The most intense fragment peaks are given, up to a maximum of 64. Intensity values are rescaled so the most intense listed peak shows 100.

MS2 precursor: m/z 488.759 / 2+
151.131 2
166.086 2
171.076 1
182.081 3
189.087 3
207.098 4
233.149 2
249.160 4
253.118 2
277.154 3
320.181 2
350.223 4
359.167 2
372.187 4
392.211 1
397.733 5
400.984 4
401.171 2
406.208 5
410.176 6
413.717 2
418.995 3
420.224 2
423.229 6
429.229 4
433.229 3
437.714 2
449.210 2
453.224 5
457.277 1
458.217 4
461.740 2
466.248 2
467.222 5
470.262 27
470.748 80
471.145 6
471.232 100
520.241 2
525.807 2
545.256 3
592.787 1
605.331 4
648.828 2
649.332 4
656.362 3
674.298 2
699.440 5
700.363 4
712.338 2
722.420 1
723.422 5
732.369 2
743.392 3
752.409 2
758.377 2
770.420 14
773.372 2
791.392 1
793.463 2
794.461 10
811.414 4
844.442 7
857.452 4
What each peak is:
y2 207.098
y3 320.181
b7 770.420
b8 857.452
b8^2 429.229
y2-H2O 189.087
b7-H2O 752.409
b8-H2O^2 420.224
Candidate peptides:
- THGIFTIST [strong, 90%]
Mods: none; Monoisotopic mass: 975.5025 Da; Intensity explained: 8%; Backbone bonds with an ion: 3 of 8; Neutral mass: 975.503 Da

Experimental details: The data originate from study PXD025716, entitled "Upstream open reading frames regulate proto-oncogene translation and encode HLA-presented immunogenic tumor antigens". In terms of species, the sample is from Homo sapiens. Sample conditions: material: CD34-enriched hematopoietic progenitor cells from mobilized blood; clinical group: benign (no hematological malignancy); extract: HLA class I peptides (W6/32 immunoaffinity); method: nano-LC-MS/MS, Orbitrap Fusion Lumos, CID, positive. These peptides were analyzed without prior protease digestion. The fragments were produced by CID.